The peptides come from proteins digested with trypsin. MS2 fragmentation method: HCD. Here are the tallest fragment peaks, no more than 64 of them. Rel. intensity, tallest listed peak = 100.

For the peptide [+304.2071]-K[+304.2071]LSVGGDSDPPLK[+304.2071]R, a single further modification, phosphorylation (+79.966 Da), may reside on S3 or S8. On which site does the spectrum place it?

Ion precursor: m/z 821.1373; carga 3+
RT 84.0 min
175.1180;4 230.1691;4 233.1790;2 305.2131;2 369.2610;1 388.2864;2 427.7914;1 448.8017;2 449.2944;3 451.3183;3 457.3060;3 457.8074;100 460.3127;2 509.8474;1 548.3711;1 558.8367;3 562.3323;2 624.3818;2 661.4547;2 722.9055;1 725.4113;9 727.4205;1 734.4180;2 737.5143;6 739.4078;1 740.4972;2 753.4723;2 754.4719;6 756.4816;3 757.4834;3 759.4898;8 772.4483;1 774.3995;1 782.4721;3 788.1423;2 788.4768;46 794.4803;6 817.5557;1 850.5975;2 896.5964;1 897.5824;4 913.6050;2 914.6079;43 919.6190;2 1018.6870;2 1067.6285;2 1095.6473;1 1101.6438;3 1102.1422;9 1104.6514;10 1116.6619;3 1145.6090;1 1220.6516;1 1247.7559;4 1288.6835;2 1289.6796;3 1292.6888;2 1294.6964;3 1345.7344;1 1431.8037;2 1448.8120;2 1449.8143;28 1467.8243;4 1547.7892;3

The fragment evidence, b4^2 at 558.8367, b4 at 1116.6619 and b7 at 1345.7344, agrees with S3 but not with S8. It sits on S3: [+304.2071]-K[+304.2071]LS[+79.9663]VGGDSDPPLK[+304.2071]R.

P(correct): 99%
Marked peaks: {"y1": 175.1180, "tag ion": 305.2131, "b1^2": 369.2610, "y5-NH3^2": 449.2944, "y5^2": 457.8074, "b3-H3PO4^2": 460.3127, "b4-H3PO4^2": 509.8474, "b4^2": 558.8367, "b7-H3PO4^2": 624.3818, "y11^2": 722.9055, "b9-H3PO4^2": 725.4113, "b1": 737.5143, "int(PPLK[+304.2071])": 740.4972, "b9^2": 774.3995, "p-H3PO4^3": 788.4768, "y4": 817.5557, "b2": 850.5975, "y5-NH3": 897.5824, "y5": 914.6079, "b3-H3PO4": 919.6190, "b4-H3PO4": 1018.6870, "b4": 1116.6619, "b7-H3PO4": 1247.7559, "b7": 1345.7344, "b9-H3PO4": 1449.8143, "b9": 1547.7892}